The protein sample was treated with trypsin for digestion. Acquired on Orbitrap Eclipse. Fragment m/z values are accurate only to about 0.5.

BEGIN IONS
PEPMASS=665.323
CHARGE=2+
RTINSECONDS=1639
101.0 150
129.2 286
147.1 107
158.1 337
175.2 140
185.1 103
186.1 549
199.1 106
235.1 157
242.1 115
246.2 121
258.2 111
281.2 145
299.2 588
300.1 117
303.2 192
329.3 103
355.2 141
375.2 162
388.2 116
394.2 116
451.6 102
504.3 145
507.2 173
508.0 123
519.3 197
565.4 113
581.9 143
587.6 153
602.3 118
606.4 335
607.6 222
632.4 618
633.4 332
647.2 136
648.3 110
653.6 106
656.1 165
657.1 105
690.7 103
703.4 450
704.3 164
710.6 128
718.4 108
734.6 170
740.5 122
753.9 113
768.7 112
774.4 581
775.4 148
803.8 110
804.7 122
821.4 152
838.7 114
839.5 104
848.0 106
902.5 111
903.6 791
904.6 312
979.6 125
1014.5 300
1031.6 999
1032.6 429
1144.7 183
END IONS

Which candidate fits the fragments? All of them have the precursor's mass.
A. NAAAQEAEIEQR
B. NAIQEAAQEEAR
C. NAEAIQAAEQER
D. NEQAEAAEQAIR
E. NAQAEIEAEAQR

B (NAIQEAAQEEAR).

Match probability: 99%
Assignments:
| m/z | ion |
|---|---|
| 1031.6 | y(9) |
| 903.6 | y(8) |
| 632.4 | y(5) |
| 299.2 | b(3) |
| 774.4 | y(7) |
| 186.1 | b(2) |
| 703.4 | y(6) |
| 1032.6 | y(9) iso1 |
| 158.1 | a(2) |
| 633.4 | y(5) iso1 |
| 904.6 | y(8) iso1 |
| 1014.5 | y(9)-NH3 |
| 1144.7 | y(10) |
| 704.3 | y(6) iso1 |
| 375.2 | y(3) |
| 775.4 | y(7) iso1 |
| 281.2 | b(3)-H2O |
| 504.3 | y(4) |
| 175.2 | y(1) |
| 246.2 | y(2) |